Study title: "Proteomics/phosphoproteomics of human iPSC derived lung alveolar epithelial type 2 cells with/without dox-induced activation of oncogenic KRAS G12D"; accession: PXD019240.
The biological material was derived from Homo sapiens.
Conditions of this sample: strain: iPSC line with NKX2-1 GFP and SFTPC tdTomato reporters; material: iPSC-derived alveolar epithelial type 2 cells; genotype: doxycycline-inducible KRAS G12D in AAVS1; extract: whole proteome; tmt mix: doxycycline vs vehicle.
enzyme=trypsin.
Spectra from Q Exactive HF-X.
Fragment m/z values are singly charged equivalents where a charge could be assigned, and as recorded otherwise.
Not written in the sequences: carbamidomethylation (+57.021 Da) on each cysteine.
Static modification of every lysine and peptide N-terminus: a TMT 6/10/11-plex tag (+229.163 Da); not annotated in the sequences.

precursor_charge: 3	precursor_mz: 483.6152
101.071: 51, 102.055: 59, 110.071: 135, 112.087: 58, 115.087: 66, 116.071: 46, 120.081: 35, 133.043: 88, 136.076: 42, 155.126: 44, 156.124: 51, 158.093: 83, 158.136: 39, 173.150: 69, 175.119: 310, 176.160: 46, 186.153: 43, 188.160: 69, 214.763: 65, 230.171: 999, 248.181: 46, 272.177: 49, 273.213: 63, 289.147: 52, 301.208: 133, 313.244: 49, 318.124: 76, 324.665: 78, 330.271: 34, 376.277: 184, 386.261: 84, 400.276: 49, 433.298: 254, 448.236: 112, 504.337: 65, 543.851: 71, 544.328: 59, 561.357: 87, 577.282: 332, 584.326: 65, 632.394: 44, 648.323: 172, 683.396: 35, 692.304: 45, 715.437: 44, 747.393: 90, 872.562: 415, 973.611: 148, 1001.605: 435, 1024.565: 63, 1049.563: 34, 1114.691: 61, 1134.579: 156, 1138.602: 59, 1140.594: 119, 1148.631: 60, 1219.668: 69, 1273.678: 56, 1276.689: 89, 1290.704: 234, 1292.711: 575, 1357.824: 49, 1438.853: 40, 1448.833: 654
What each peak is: 102.055 immonium E; 112.087 immonium R-NH3; 133.043 immonium C(cam); 158.093 y1-NH3; 175.119 y1; 230.171 cleaved tag; 273.213 a1; 301.208 b1; 318.124 y2-NH3; 400.276 b2; 448.236 y3; 577.282 y4; 692.304 y5; 872.562 b4; 973.611 a5; 1001.605 b5; 1049.563 y6; 1114.691 b6; 1148.631 y7; 1448.833 precursor
Peptide call: AVKDELCR [99%]
PTMs: only the fixed ones
Theoretical neutral mass: 1447.8223 Da
Bond coverage: 7 of 7
From protein: Tetratricopeptide repeat protein 39C (TTC39C, Q8N584)
Location: 511-518
Protein's organism: Homo sapiens
Residues whose order the peaks leave open: none